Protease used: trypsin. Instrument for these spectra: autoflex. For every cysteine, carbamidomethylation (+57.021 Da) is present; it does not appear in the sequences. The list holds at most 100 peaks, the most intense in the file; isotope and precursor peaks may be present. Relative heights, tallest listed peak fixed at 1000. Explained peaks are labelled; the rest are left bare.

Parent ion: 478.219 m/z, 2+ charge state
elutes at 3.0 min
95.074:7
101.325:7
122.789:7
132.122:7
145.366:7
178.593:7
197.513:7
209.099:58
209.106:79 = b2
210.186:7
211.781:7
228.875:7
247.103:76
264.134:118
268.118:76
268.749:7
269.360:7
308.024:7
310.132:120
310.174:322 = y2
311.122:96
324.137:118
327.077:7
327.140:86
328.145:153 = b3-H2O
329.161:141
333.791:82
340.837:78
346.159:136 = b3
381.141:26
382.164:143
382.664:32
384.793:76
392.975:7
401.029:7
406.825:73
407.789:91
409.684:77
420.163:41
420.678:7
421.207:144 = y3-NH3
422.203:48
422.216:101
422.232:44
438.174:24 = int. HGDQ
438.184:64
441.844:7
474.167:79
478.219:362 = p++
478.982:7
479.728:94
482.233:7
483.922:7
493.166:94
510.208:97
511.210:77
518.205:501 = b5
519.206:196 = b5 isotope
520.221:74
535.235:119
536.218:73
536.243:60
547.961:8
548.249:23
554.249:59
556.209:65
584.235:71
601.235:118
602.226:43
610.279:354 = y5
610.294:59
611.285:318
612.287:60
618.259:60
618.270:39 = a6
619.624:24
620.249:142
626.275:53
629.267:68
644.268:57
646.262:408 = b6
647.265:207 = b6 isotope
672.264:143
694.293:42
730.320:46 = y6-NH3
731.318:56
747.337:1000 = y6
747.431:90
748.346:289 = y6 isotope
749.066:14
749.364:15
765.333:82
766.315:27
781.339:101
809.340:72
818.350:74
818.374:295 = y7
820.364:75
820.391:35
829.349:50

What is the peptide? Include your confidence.
HAHGDQYK
Confidence: confident

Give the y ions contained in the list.
y2, y5, y6 and y7.

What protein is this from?
Isocitrate dehydrogenase [NADP], mitochondrial (IDH2, P48735), residues 173 to 180.